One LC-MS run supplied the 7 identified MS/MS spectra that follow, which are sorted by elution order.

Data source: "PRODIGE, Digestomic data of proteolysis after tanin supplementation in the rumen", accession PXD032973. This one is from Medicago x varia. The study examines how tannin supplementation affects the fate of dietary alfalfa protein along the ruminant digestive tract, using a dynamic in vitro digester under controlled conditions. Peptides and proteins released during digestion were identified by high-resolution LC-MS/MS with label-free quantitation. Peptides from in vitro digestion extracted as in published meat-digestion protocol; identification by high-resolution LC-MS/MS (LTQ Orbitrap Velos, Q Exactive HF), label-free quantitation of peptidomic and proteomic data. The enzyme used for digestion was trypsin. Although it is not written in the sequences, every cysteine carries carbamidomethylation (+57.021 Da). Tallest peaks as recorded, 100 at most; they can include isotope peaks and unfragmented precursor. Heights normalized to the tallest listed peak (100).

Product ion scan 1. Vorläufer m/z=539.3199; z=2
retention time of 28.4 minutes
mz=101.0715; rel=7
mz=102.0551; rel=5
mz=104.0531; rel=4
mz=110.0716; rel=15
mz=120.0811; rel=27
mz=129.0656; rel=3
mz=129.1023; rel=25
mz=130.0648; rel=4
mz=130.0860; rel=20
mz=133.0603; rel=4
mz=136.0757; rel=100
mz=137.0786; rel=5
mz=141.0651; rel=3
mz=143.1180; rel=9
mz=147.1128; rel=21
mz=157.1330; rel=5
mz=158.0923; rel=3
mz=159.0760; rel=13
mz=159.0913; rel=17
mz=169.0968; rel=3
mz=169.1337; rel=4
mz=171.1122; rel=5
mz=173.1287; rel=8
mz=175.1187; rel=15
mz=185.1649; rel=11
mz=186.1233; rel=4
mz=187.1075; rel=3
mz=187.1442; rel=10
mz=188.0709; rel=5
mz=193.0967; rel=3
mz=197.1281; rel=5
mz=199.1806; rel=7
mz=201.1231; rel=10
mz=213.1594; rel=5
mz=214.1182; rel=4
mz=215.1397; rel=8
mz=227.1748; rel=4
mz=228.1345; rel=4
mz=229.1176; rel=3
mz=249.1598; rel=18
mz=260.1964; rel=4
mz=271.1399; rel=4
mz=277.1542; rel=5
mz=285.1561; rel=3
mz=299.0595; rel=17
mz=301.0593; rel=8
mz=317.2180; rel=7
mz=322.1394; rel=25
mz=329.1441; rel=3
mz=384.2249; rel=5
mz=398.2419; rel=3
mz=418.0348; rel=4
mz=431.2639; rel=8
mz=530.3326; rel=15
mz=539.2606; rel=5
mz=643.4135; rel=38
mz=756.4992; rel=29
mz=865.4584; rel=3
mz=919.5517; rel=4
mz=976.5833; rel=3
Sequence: TGYIIVNGIK 0.99
Molecular formula: C50H84N12O14; Intensity explained: 65%; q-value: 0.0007
Marked peaks: [(136.0757, "imm(Y)"), (643.4135, "y6"), (756.4992, "y7"), (322.1394, "b3"), (129.1023, "y1-H2O"), (147.1128, "y1"), (130.0860, "y1-NH3"), (249.1598, "int(YI-CO)"), (530.3326, "y5"), (159.0760, "b2"), (185.1649, "int(IV-CO)"), (143.1180, "int(GI-CO)"), (431.2639, "y4"), (317.2180, "y3"), (199.1806, "int(II-CO)"), (171.1122, "int(GI)"), (213.1594, "int(IV)"), (277.1542, "int(YI)"), (384.2249, "int(IVNG)"), (137.0786, "imm(Y) 13C"), (919.5517, "y8"), (260.1964, "y2"), (271.1399, "int(VNG)"), (186.1233, "int(VN-CO)"), (227.1748, "int(II)"), (214.1182, "int(VN)"), (141.0651, "b2-H2O"), (285.1561, "int(NGI)"), (976.5833, "y9")]

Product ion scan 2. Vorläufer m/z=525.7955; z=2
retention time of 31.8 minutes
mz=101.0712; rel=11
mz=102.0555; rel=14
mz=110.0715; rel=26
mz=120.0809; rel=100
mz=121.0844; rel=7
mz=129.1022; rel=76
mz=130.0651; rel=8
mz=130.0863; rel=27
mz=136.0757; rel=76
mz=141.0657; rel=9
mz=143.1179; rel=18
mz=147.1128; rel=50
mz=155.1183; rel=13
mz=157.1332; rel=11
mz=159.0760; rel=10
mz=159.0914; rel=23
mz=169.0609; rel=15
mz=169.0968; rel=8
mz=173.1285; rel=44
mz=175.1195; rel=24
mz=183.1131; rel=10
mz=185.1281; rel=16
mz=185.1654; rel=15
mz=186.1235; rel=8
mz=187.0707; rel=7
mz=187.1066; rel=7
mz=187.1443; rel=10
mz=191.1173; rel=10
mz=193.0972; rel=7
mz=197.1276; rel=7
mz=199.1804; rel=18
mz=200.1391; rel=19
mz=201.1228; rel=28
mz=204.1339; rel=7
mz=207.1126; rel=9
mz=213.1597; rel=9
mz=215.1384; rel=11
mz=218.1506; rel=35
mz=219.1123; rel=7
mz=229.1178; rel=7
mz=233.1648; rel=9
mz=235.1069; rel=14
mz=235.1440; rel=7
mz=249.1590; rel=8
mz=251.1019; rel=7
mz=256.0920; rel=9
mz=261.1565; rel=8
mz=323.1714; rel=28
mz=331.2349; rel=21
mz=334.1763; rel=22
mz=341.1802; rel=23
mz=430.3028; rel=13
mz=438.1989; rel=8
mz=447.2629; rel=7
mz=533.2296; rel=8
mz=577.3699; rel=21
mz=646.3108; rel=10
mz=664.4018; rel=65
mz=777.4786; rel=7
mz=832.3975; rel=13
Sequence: EGSISFVLAK 0.99
Molecular formula: C48H79N11O15; Intensity explained: 49%; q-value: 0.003
Marked peaks: [(120.0809, "imm(F)"), (129.1022, "y1-H2O"), (664.4018, "y6"), (147.1128, "y1"), (218.1506, "y2"), (201.1228, "y2-NH3"), (130.0863, "y1-NH3"), (334.1763, "int(SFV)"), (577.3699, "y5"), (331.2349, "y3"), (200.1391, "y2-H2O"), (169.0609, "b2-H2O"), (102.0555, "a1"), (430.3028, "y4"), (159.0760, "a2"), (256.0920, "b3-H2O"), (121.0844, "imm(F) 13C"), (187.0707, "b2"), (777.4786, "y7"), (447.2629, "int(ISFV)")]

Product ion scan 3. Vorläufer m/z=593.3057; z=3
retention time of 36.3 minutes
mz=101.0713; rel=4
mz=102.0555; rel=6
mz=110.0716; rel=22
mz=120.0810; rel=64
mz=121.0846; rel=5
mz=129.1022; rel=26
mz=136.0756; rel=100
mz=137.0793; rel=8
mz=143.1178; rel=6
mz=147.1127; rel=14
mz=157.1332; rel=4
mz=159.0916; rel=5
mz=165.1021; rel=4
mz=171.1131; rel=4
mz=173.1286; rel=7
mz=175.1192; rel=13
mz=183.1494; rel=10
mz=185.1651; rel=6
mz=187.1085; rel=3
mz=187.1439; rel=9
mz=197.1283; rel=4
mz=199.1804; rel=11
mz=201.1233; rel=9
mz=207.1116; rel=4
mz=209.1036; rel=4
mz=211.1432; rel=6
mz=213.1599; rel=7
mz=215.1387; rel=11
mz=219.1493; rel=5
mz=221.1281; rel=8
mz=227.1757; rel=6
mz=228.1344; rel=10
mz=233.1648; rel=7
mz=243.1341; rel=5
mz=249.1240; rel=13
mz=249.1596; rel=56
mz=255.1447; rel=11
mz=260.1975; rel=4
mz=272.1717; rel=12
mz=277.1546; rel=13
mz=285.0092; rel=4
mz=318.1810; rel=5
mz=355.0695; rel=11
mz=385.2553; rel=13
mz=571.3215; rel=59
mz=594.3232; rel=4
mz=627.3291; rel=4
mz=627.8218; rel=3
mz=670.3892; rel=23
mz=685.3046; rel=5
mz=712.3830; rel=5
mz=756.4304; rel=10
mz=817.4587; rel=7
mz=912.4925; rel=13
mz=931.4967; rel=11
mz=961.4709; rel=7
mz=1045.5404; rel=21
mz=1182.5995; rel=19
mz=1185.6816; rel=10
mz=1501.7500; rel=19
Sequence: YLTFAHNNFVGEIPR 0.99
Molecular formula: C83H120N22O22; Intensity explained: 71%; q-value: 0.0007
Marked peaks: [(136.0756, "imm(Y)"), (120.0810, "imm(F)"), (571.3215, "y5"), (249.1596, "a2"), (670.3892, "y6"), (110.0716, "imm(H)"), (1045.5404, "y9"), (1182.5995, "y10"), (1501.7500, "y13"), (175.1192, "y1"), (385.2553, "y3"), (277.1546, "b2"), (249.1240, "int(TF)"), (272.1717, "y2"), (215.1387, "int(LT)"), (255.1447, "y2-NH3"), (931.4967, "y8"), (183.1494, "int(IP-CO)"), (187.1439, "int(LT-CO)"), (221.1281, "int(TF-CO)"), (137.0793, "imm(Y) 13C"), (817.4587, "y7"), (102.0555, "imm(E)"), (211.1432, "int(IP)"), (121.0846, "imm(F) 13C"), (243.1341, "int(EI)"), (197.1283, "int(LT-H2O)"), (627.3291, "y11²⁺"), (209.1036, "int(AH)")]

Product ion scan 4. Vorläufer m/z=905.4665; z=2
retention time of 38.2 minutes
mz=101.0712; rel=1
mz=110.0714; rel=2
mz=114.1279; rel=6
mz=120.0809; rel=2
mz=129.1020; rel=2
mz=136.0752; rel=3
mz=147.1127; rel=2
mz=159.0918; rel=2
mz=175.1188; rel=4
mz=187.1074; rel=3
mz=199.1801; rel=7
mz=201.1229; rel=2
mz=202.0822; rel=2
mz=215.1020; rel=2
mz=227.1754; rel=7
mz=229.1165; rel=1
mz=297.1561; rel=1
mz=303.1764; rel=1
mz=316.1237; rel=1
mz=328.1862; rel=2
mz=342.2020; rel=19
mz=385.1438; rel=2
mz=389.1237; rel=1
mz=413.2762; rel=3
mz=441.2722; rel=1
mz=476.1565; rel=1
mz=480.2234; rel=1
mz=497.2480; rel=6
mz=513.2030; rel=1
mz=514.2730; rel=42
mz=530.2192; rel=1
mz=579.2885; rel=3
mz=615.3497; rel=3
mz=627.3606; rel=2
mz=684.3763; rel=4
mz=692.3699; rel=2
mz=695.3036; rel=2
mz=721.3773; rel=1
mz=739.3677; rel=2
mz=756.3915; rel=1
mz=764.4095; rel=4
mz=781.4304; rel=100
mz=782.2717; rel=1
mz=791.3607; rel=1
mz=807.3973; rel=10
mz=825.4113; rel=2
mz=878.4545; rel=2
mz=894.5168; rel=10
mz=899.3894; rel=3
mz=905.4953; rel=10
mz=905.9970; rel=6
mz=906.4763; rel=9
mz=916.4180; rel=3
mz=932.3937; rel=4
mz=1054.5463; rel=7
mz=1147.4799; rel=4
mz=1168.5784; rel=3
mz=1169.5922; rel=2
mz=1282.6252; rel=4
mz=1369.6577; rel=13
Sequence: ILDVSNNCIPGLPNQR 0.99
Molecular formula: C76H128N24O25S; Intensity explained: 75%; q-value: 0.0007
Marked peaks: [(781.4304, "y7"), (514.2730, "y4"), (342.2020, "b3"), (1369.6577, "y12"), (894.5168, "y8"), (199.1801, "a2"), (1054.5463, "y9"), (227.1754, "b2"), (497.2480, "y4-NH3"), (1282.6252, "y11"), (684.3763, "y6"), (764.4095, "y7-NH3"), (175.1188, "y1"), (916.4180, "b8"), (187.1074, "int(VS)"), (899.3894, "b8-NH3"), (1168.5784, "y10"), (413.2762, "a4"), (215.1020, "int(DV)"), (739.3677, "b7-NH3"), (328.1862, "int(LDV)"), (627.3606, "y5"), (201.1229, "int(LD-CO)"), (202.0822, "int(SN)"), (303.1764, "y2"), (476.1565, "int(SNNC)"), (101.0712, "imm(Q)"), (229.1165, "int(LD)"), (756.3915, "b7"), (316.1237, "int(SNN)"), (441.2722, "b4"), (389.1237, "int(NNC)")]

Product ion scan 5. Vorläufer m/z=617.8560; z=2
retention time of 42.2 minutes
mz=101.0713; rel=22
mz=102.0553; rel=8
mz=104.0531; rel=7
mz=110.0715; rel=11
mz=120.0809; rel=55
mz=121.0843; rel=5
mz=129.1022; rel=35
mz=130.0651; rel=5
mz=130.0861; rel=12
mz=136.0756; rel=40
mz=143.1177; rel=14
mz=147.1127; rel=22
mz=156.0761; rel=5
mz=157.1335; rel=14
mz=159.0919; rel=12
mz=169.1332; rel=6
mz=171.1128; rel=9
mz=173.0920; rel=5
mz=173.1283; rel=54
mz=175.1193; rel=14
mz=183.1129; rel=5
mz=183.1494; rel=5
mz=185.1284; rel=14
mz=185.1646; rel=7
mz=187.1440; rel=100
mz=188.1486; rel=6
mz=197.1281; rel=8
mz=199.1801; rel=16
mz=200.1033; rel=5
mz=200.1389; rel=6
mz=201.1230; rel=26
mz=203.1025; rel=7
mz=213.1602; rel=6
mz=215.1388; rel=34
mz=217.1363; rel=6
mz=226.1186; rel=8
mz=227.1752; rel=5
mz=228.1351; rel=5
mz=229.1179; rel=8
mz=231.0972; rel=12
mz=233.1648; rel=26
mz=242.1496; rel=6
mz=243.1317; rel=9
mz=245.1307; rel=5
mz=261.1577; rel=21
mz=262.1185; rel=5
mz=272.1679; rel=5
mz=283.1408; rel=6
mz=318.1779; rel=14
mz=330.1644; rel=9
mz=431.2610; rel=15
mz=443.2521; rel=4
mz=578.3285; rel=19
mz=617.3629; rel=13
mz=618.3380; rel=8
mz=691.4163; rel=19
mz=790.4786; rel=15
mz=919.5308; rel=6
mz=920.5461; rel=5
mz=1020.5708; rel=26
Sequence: TLTEVLFLGNK 0.99
Molecular formula: C57H95N13O17; Intensity explained: 60%; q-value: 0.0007
Marked peaks: [(187.1440, "a2"), (120.0809, "imm(F)"), (129.1022, "y1-H2O"), (215.1388, "b2"), (1020.5708, "y9"), (201.1230, "int(EV-CO)"), (147.1127, "y1"), (261.1577, "y2"), (691.4163, "y6"), (578.3285, "y5"), (790.4786, "y7"), (431.2610, "y4"), (143.1177, "int(LG-CO)"), (318.1779, "y3"), (130.0861, "y1-NH3"), (231.0972, "int(TE)"), (171.1128, "int(LG)"), (330.1644, "int(TEV)"), (102.0553, "imm(E)"), (229.1179, "int(EV)"), (197.1281, "b2-H2O"), (203.1025, "int(TE-CO)"), (185.1646, "int(VL-CO)"), (919.5308, "y8"), (188.1486, "a2 13C"), (213.1602, "int(VL)"), (121.0843, "imm(F) 13C"), (443.2521, "int(LTEV)")]

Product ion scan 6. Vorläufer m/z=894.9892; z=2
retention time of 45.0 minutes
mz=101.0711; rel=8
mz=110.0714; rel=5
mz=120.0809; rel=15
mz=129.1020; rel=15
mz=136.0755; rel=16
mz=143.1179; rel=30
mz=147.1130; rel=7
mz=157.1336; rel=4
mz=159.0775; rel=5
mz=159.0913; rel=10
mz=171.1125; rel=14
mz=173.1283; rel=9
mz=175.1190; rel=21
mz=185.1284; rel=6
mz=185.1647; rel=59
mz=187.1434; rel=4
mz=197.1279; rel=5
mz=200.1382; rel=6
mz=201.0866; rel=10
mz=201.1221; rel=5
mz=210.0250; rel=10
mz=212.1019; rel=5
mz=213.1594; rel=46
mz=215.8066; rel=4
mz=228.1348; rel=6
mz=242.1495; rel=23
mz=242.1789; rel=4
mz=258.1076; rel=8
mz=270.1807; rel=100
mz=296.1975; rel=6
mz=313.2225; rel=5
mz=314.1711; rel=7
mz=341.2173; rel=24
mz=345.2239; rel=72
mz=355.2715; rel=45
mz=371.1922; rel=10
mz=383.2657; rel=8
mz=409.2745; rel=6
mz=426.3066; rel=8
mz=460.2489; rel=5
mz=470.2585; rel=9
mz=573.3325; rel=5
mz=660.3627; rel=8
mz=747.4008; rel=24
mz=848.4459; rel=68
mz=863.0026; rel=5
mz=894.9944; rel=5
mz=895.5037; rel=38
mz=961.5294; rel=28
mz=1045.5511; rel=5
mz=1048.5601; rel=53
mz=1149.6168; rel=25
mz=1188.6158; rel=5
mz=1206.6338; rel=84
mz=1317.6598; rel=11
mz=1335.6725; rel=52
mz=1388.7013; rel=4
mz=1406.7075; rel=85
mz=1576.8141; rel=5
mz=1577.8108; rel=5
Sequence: LVGIAEGTSITSSLDGLR 0.99
Molecular formula: C76H133N21O28; Intensity explained: 82%; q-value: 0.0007
Marked peaks: [(270.1807, "b3"), (1406.7075, "y14"), (1206.6338, "y12"), (345.2239, "y3"), (848.4459, "y8"), (185.1647, "a2"), (1048.5601, "y10"), (1335.6725, "y13"), (213.1594, "b2"), (355.2715, "a4"), (143.1179, "int(GI-CO)"), (961.5294, "y9"), (1149.6168, "y11"), (341.2173, "int(VGIA)"), (747.4008, "y7"), (242.1495, "int(GIA)"), (175.1190, "y1"), (171.1125, "int(GI)"), (1317.6598, "y13-H2O"), (371.1922, "int(GIAE)"), (201.0866, "int(AE)"), (173.1283, "int(SI-CO)"), (660.3627, "y6"), (258.1076, "int(AEG)"), (383.2657, "b4"), (314.1711, "int(IAE)"), (185.1284, "int(IA)"), (1576.8141, "y16"), (460.2489, "y4"), (1188.6158, "y12-H2O"), (1577.8108, "y16 13C"), (573.3325, "y5"), (159.0775, "int(GT)"), (201.1221, "int(SI)"), (157.1336, "int(IA-CO)"), (1388.7013, "y14-H2O")]

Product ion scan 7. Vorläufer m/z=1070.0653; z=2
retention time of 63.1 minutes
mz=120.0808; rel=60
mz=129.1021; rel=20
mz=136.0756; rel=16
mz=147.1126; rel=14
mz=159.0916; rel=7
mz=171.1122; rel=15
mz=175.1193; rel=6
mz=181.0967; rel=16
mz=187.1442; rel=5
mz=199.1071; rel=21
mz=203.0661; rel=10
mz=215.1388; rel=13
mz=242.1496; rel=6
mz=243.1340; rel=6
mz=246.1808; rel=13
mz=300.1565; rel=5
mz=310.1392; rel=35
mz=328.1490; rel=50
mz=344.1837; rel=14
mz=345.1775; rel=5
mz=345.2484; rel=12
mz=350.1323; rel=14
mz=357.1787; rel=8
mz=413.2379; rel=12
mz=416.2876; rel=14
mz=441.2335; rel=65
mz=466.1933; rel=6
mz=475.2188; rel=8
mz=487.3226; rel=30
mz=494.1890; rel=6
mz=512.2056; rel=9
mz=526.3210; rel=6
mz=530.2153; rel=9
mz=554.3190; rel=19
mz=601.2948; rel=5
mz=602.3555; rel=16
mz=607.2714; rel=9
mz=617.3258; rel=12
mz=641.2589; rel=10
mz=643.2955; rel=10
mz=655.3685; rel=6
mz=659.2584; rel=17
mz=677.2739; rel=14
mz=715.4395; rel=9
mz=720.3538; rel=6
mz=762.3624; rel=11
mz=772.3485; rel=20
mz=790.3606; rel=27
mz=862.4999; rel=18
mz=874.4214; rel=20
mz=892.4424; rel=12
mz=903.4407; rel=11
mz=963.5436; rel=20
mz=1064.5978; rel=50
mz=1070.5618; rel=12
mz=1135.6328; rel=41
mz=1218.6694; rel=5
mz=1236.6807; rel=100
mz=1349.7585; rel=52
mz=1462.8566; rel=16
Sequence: SDFPTELITATTFIDAAVVK 0.99
Molecular formula: C98H155N21O32; Intensity explained: 84%; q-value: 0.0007
Marked peaks: [(1236.6807, "y12"), (441.2335, "int(PTEL)"), (120.0808, "imm(F)"), (1349.7585, "y13"), (1064.5978, "y10"), (328.1490, "int(PTE)"), (1135.6328, "y11"), (310.1392, "int(PTE-H2O)"), (487.3226, "y5"), (790.3606, "b7"), (199.1071, "int(PT)"), (963.5436, "y9"), (772.3485, "b7-H2O"), (129.1021, "y1-H2O"), (554.3190, "int(PTELI)"), (862.4999, "y8"), (659.2584, "b6-H2O"), (1462.8566, "y14"), (181.0967, "int(PT-H2O)"), (602.3555, "y6"), (171.1122, "int(AV)"), (344.1837, "int(TEL)"), (416.2876, "y4"), (677.2739, "b6"), (147.1126, "y1"), (350.1323, "b3"), (246.1808, "y2"), (215.1388, "int(IT)"), (345.2484, "y3"), (762.3624, "a7"), (903.4407, "b8"), (203.0661, "b2"), (715.4395, "y7"), (357.1787, "int(DAAV)"), (475.2188, "int(FPTE)"), (243.1340, "int(EL)"), (242.1496, "int(AAV)"), (655.3685, "int(PTELIT)"), (300.1565, "int(IDA)"), (1218.6694, "y12-H2O"), (187.1442, "int(IT-CO)")]